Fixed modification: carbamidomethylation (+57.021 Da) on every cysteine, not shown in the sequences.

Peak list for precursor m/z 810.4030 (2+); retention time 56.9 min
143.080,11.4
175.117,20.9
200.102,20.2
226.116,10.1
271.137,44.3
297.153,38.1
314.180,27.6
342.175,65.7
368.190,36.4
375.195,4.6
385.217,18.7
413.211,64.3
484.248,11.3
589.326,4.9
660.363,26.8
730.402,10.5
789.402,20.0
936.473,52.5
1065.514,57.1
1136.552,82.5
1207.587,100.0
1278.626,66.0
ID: AAAGAAAAEFEATLAER
Probability correct: 98%
Modifications: none | Precursor mass error: -2.3 ppm | Intensity explained: 88% | Precursor neutral mass: 1618.791 Da | Order not shown by the fragments: A3-G4, T13-L14, A15-E16
Explained peaks:
ion	m/z
b2+	143.080
y1+	175.117
int AAG	200.102
b4+	271.137
a5+	314.180
b5+	342.175
y3+	375.195
a6+	385.217
b6+	413.211
b7+	484.248
y5+	589.326
y6+	660.363
y7+	789.402
y8+	936.473
y9+	1065.514
y10+	1136.552
y11+	1207.587
y12+	1278.626

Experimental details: Sample conditions: organism: Homo sapiens; material: dental calculus (ancient). Peptides were produced with trypsin as the protease. Source instrument: Q Exactive HF.